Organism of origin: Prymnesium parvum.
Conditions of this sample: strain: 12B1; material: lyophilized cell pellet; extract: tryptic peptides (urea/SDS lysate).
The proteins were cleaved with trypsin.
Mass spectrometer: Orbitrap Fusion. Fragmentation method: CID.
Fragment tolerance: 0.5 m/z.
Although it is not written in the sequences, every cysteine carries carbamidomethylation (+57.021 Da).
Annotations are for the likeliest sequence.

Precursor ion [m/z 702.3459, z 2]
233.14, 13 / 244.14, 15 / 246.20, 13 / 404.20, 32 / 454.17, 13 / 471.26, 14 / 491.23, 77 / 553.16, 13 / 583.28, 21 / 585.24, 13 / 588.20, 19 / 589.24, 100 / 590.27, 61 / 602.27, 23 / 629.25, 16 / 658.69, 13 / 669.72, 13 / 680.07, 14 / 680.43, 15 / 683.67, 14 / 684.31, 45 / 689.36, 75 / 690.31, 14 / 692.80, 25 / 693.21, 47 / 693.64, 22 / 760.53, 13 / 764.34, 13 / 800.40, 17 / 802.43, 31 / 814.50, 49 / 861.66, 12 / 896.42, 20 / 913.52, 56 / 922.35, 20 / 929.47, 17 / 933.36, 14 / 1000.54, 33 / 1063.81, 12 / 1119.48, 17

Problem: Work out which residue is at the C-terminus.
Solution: That is arginine (R).

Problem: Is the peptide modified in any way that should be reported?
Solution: No, none to report.

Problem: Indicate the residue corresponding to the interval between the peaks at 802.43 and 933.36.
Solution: The residue mass of methionine (M) is 131.04, which matches the gap of 130.93.

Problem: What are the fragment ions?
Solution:
404.20: y3 +NDR
491.23: y4 +S
689.36: y6 +VV
802.43: y7 +I
933.36: y8 +M
1119.48: y10 +DA
471.26: b5
602.27: b6 +M
814.50: b8 +IV
913.52: b9 +V
1000.54: b10 +S
454.17: b5-NH3
585.24: b6-NH3
896.42: b9-NH3
693.21: p-H2O²⁺
690.31: y6+i

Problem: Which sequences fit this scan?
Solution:
  ANVDAMIVVSNDR, probability 0.99

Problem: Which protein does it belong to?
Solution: Cell division protein FtsZ (AB1Y20_002666, A0AB34JC20), residues 195 to 207.